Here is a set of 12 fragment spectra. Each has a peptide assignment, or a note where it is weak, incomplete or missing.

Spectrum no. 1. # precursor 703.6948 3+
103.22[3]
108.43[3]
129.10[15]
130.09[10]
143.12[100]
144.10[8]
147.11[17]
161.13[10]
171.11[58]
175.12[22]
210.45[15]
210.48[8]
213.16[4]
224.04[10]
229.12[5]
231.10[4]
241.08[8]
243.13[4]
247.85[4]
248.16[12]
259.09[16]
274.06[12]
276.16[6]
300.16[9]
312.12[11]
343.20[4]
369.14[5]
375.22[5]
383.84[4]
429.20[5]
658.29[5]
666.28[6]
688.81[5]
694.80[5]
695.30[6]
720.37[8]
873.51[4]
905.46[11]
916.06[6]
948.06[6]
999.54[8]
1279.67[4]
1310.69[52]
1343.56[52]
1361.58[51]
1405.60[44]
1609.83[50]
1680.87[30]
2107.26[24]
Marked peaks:
mz,ion
143.12,a2
171.11,b2
1310.69,y11
1609.83,y14
1680.87,y15
147.11,y1
259.09,internal EE
129.10,y1-H2O
905.46,y16 2+
130.09,y1-NH3
300.16,b3
720.37,y12 2+
241.08,internal EE-H2O
999.54,y8
276.16,y2
375.22,y3
429.20,b4
229.12,internal VE
231.10,internal EE-CO
243.13,internal IE
Candidates, best first:
- AVEEAGIEPVDRPE(+14.02)IDVEK (confidence 0.40)
- AVEEAGIEPVDR(+14.02)PEIDVEK (confidence 0.25)
- AVEEAGIEPVDRPEID(+14.02)VEK (confidence 0.20)
- something unlisted (confidence 0.15)
Taxon: Bacillus subtilis

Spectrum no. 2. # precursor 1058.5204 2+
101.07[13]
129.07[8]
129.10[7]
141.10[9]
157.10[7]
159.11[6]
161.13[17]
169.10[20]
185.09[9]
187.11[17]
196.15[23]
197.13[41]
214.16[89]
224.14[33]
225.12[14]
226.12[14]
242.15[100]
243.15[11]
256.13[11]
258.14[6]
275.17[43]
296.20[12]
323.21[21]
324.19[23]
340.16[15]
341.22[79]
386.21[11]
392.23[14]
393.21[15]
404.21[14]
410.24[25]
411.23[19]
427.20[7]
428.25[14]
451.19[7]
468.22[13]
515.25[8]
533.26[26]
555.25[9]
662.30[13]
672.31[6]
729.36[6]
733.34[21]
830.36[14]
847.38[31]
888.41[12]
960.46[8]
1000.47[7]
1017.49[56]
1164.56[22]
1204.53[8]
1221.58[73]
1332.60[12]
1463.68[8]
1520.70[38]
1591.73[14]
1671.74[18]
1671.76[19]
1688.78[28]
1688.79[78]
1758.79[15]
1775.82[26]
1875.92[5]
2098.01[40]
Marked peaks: none made
Candidates, best first: none found

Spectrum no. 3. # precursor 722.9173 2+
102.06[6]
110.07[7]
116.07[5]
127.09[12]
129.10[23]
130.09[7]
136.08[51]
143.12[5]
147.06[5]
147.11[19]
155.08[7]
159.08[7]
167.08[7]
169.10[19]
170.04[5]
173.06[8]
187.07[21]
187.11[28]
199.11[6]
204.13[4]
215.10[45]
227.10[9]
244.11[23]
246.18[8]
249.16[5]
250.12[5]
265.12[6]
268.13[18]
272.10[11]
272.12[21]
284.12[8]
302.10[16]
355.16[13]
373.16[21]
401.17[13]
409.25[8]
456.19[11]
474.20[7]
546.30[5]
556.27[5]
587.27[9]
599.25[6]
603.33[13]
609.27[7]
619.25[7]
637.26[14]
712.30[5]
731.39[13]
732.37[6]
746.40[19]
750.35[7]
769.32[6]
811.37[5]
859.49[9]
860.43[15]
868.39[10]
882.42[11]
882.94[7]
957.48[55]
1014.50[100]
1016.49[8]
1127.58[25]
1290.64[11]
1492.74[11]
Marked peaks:
mz,ion
129.10,y1-H2O
147.11,y1
130.09,y1-NH3
Candidates, best first:
- VTKVE(+14.02)DDALILSK (confidence 0.15)
- VTKVED(+14.02)DALILSK (confidence 0.10)
- VTKVEDD(+14.02)ALILSK (confidence 0.10)
- KDKVLIIGESGTGK (confidence 0.05)
- something unlisted (confidence 0.60)

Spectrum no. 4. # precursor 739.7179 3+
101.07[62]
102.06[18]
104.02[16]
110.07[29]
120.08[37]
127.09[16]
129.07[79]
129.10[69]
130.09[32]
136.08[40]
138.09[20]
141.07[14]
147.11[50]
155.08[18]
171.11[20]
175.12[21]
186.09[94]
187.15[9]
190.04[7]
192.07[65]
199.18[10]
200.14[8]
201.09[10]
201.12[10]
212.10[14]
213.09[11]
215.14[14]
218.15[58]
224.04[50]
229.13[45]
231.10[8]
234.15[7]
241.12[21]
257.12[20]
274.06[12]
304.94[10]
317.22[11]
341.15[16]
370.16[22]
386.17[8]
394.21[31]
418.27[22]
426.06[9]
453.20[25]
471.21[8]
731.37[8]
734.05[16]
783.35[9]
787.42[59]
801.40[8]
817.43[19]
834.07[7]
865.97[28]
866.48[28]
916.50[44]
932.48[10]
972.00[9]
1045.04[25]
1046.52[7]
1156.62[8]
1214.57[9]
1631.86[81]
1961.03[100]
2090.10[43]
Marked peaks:
mz,ion
1961.03,y17
186.09,b3
1631.86,y14
129.07,b2
129.10,y1-H2O
101.07,a2
787.42,y7
218.15,y2
147.11,y1
229.13,a4
916.50,y16 2+
120.08,F immonium
130.09,y1-NH3
394.21,y7 2+
865.97,y15 2+
1045.04,y19 2+
370.16,internal PE(+14.02)E
418.27,y4
241.12,internal PE(+14.02)
257.12,b4
171.11,internal GL
102.06,E immonium
734.05,precursor-NH3 3+
213.09,internal ET-H2O
317.22,y3
201.12,y2-NH3
201.09,internal AE
972.00,y17-H2O 2+
231.10,internal ET
386.17,b5
200.14,y2-H2O
731.37,y12 2+
471.21,internal PE(+14.02)ET
Candidates, best first:
- GAGAETVGLRFEELPE(+14.02)ETVAK (confidence 0.45)
- GAGAETVGLRFEELPEE(+14.02)TVAK (confidence 0.45)
Taxon: Bacillus subtilis

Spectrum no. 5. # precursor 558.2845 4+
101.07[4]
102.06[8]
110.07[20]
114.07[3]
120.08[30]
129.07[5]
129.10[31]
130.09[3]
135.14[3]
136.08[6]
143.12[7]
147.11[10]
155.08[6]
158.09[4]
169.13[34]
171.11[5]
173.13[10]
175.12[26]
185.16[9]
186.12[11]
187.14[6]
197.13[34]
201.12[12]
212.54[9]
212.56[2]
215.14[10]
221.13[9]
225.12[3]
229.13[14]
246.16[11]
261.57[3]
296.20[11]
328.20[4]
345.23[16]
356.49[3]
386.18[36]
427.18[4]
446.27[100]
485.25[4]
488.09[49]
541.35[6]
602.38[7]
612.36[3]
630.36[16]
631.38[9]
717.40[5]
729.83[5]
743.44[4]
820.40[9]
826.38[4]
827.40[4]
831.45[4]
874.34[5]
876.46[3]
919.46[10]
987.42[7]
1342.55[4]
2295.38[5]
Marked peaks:
mz,ion
446.27,y4
386.18,b3
197.13,internal LT-H2O
120.08,F immonium
175.12,y1
110.07,H immonium
345.23,y3
229.13,y2-NH3
201.12,internal TV
246.16,y2
215.14,internal LT
173.13,internal TV-CO
221.13,a2
102.06,E immonium
987.42,b8
143.12,internal VA-CO
541.35,y5-H2O
187.14,internal LT-CO
874.34,b7
171.11,internal VA
729.83,b12 2+
328.20,y3-NH3
158.09,y1-NH3
Candidates, best first:
- TFHPDM(+15.99)EIKVEDNVLTVAR (confidence 0.90)
Error: -0.5 ppm
Taxon: Bacillus subtilis

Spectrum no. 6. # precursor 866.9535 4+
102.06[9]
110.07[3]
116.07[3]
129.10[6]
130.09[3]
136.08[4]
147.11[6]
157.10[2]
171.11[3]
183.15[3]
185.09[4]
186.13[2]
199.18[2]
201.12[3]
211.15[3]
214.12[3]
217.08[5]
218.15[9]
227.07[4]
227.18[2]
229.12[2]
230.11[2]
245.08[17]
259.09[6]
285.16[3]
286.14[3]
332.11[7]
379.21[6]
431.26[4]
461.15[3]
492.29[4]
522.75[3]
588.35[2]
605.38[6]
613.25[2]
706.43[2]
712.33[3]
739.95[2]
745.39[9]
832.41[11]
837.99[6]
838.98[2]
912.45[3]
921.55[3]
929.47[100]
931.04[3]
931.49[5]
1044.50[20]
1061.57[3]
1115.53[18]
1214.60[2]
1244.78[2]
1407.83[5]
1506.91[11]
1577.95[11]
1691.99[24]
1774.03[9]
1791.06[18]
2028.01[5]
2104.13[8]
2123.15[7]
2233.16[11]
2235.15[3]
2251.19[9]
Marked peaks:
mz,ion
929.47,y9
1691.99,b15
1044.50,y10
1115.53,y11
1791.06,b16
245.08,internal ED
832.41,y8
1506.91,b13
1577.95,b14
745.39,y7
1774.03,b16-NH3
218.15,y2
2251.19,b20
102.06,E immonium
2104.13,b19-H2O
332.11,internal SED
605.38,b5
147.11,y1
129.10,y1-H2O
837.99,b15-NH3 2+
379.21,b3
1407.83,b12
217.08,internal SE
136.08,Y immonium
492.29,b4
431.26,y4
185.09,internal PS
227.07,internal ED-H2O
201.12,y2-NH3
1061.57,b19 2+
931.04,b17-NH3 2+
912.45,y9-NH3
214.12,internal NV
522.75,y10 2+
171.11,internal VA
461.15,internal SEDE
211.15,internal PI
286.14,internal VAD
921.55,b8
285.16,internal VAN
110.07,H immonium
183.15,internal PI-CO
130.09,y1-NH3
1214.60,y12
1244.78,b11
229.12,internal EV
199.18,internal LL-CO
227.18,internal LL
157.10,internal PS-CO
186.13,internal NV-CO
706.43,b6
588.35,b5-NH3
Candidates, best first:
- QLHLLTSKPILYVANVSEDEVADPSGNE(+14.02)NVAK (confidence 0.85)
- something unlisted (confidence 0.15)
Error: +0.4 ppm
Taxon: Bacillus subtilis

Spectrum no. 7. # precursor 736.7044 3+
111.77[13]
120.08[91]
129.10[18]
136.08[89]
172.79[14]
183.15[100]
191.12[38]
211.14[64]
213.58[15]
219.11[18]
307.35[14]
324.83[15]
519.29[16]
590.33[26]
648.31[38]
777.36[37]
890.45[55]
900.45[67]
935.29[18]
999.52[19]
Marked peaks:
mz,ion
183.15,a2
120.08,F immonium
136.08,Y immonium
900.45,y7
211.14,b2
191.12,internal FA-CO
590.33,y5
999.52,y8
129.10,y1-H2O
219.11,internal FA
519.29,y4
Candidates, best first:
- PLYYTTINDQVYFASERK (confidence 0.90)
Error: +0.7 ppm
Taxon: Bacillus subtilis

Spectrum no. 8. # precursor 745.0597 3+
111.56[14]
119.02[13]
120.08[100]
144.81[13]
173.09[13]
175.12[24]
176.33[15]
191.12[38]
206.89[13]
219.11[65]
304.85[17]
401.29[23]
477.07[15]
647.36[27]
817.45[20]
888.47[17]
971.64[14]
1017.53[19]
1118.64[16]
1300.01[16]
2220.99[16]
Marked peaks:
mz,ion
120.08,F immonium
219.11,b2
191.12,a2
647.36,y5
175.12,y1
401.29,y3
817.45,y7
1017.53,y9
888.47,b8
Candidates, best first:
- AFLN(+0.98)GRIDLSQAEAVMDLIR (confidence 0.75)
- something unlisted (confidence 0.25)

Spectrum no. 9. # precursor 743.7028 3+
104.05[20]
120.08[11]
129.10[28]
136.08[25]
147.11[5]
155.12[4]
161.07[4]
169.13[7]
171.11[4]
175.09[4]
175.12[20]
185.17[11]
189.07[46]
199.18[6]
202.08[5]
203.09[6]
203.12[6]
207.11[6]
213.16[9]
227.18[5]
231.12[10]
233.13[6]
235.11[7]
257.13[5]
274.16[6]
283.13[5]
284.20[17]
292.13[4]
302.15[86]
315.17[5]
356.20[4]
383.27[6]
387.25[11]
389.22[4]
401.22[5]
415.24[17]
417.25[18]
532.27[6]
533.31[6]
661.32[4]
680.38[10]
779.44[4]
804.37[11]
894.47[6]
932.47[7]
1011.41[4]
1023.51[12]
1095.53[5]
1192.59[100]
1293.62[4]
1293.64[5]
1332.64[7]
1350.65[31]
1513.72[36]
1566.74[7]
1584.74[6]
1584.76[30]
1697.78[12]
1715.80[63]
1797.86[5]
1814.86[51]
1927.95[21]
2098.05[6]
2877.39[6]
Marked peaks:
mz,ion
1192.59,y9
302.15,b3
1715.80,y14
1814.86,y15
189.07,b2
1513.72,y12
1350.65,y11
1584.76,y13
136.08,Y immonium
1927.95,y16
104.05,M immonium
175.12,y1
417.25,y3
415.24,b4
284.20,internal GLL
1697.78,y14-H2O
804.37,y6
387.25,a4
185.17,internal LV-CO
231.12,internal VM
213.16,internal LV
1332.64,y11-H2O
1566.74,y13-H2O
235.11,internal AY
932.47,y7
532.27,y4
383.27,internal GLLV
199.18,internal LL-CO
203.09,internal MA
207.11,internal AY-CO
274.16,a3
203.12,internal VM-CO
2098.05,y18
227.18,internal LL
1095.53,y8
171.11,internal GL
389.22,internal PYK
1293.62,y10
161.07,a2
661.32,y5
292.13,internal AYG
175.09,internal MA-CO
Candidates, best first:
- MGLLVMAYGTPYKE(+14.02)EDIER (confidence 0.85)
- something unlisted (confidence 0.15)
Error: +0.4 ppm
Taxon: Bacillus subtilis

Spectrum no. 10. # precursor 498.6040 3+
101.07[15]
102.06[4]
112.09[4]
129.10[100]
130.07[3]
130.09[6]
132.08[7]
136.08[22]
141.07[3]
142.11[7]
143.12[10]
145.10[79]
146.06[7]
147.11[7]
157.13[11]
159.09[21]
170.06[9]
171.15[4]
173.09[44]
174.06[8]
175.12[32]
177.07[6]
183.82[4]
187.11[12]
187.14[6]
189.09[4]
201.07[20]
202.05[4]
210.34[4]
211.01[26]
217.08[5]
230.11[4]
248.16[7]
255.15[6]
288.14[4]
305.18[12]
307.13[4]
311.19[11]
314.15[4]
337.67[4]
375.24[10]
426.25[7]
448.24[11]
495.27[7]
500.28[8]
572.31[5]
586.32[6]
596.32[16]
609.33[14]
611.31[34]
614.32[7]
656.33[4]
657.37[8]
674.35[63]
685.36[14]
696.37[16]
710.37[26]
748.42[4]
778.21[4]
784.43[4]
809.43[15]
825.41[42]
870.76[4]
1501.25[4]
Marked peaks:
mz,ion
129.10,y1-H2O
674.35,b13 2+
611.31,y5
710.37,y6
136.08,Y immonium
596.32,b6-H2O
809.43,y7
685.36,b7
305.18,y3
448.24,y4
657.37,a7
248.16,y2
147.11,y1
426.25,b4
614.32,b6
495.27,b5-H2O
130.09,y1-NH3
784.43,b8
112.09,R-NH3 immonium
Candidates, best first:
- RTPASTAVVYE(+14.02)GTK (confidence 0.90)
Error: +1.1 ppm
Taxon: Bacillus subtilis

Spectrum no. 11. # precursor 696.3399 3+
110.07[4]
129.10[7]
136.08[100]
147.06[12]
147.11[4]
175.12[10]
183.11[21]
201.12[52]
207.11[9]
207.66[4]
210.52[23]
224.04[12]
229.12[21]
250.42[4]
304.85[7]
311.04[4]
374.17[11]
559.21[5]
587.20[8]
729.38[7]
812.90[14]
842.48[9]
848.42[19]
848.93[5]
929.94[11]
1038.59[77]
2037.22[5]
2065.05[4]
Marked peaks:
mz,ion
136.08,Y immonium
1038.59,y10
201.12,a2
229.12,b2
848.42,y15 2+
812.90,y14 2+
374.17,b3-H2O
929.94,y16 2+
175.12,y1
842.48,y8
587.20,internal C[+71.0371]C[+71.0371]TH
729.38,y7
110.07,H immonium
Candidates, best first:
- EVYAC[+71.0371]C[+71.0371]THPVLSGPAVE[+14.0157]R (confidence 0.35)
- something unlisted (confidence 0.65)

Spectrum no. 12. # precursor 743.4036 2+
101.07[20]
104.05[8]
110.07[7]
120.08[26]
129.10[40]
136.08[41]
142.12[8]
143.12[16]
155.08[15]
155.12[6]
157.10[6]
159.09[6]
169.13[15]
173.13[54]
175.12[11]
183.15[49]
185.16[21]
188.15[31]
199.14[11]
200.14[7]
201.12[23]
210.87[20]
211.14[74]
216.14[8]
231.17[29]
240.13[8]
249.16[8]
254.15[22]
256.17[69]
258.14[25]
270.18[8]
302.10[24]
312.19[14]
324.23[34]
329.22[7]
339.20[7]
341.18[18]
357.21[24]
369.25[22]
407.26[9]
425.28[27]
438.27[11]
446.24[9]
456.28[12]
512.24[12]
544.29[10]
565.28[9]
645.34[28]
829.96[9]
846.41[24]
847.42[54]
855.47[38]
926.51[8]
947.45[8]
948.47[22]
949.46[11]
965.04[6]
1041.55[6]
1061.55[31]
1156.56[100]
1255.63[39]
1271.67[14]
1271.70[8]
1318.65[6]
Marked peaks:
mz,ion
1156.56,b10
1255.63,b11
855.47,b7
231.17,y2
645.34,b5
544.29,b4
104.05,M immonium
926.51,b8
1041.55,b9
Candidates, best first:
- RIME(+14.02)TPIADDVVL (confidence 0.55)
- R(+14.02)IMETPIADDVVL (confidence 0.30)
Taxon: Bacillus subtilis

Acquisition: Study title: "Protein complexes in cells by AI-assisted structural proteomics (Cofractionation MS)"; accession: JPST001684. Biological source: Bacillus subtilis subsp. subtilis str. 168. Peptides were produced with trypsin as the protease. Analysis was carried out on Q Exactive.